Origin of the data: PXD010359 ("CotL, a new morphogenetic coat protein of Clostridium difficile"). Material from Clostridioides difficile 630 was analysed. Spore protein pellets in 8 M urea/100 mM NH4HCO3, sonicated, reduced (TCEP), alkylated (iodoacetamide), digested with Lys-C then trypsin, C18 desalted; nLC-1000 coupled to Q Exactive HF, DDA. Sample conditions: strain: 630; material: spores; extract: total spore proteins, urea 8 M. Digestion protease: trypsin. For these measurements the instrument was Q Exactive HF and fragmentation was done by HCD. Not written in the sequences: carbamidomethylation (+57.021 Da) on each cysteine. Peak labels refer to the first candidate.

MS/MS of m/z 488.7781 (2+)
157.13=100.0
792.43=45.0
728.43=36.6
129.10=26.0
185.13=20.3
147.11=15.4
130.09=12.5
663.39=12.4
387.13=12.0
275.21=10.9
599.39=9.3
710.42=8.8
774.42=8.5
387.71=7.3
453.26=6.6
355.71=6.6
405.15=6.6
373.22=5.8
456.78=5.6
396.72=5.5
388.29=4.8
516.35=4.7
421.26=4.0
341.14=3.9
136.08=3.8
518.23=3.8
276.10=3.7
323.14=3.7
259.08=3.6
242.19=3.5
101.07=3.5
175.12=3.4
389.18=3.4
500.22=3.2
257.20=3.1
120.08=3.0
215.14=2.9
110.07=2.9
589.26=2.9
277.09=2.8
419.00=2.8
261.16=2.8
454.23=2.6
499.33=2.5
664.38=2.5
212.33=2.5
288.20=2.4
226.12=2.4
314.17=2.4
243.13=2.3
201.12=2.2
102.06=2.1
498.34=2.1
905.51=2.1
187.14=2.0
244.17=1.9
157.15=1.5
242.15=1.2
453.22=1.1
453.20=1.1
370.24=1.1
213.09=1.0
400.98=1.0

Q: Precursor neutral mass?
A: M = (m/z − 1.00728) × 2 = 975.542 Da.

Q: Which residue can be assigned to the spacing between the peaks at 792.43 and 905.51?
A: Difference 113.08, in line with leucine or isoleucine (L/I) (residue mass 113.08).

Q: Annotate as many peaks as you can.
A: 147.11 [y1] | 275.21 [y2] | 388.29 [y3] | 516.35 [y4] | 663.39 [y5] | 792.43 [y6] | 396.72 [y6^2] | 905.51 [y7] | 453.26 [y7^2] | 185.13 [b2] | 314.17 [b3] | 589.26 [b5] | 129.10 [y1-H2O] | 130.09 [y1-NH3] | 257.20 [y2-H2O] | 498.34 [y4-H2O] | 499.33 [y4-NH3] | 599.39 [y5-CH4SO] | 728.43 [y6-CH4SO] | 774.42 [y6-H2O] | 387.71 [y6-H2O^2] | 421.26 [y7-CH4SO^2] | 157.13 [a2] | 456.78 [precursor-CH4SO^2] | 215.14 [internal IE-CO] | 242.15 [internal QL] | 242.19 [internal LK] | 243.13 [internal IE] | 259.08 [internal EM[Oxidation]-H2O] | 276.10 [internal M[Oxidation]Q] | 277.09 [internal EM[Oxidation]] | 370.24 [internal QLK] | 387.13 [internal EM[Oxidation]Q-H2O] | 389.18 [internal M[Oxidation]QL] | 405.15 [internal EM[Oxidation]Q] | 518.23 [internal IEM[Oxidation]Q] | 101.07 [imm. Q] | 102.06 [imm. E]

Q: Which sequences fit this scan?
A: {"AIEM[Oxidation]QLKK": 0.99}

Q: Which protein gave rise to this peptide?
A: Pyridoxal phosphate-dependent transferase (CD630_25020, Q182I8), residues 8 to 15.

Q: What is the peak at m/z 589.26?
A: m/z 589.26 = b5; the first 5 residues (AIEMQ), charge 1+.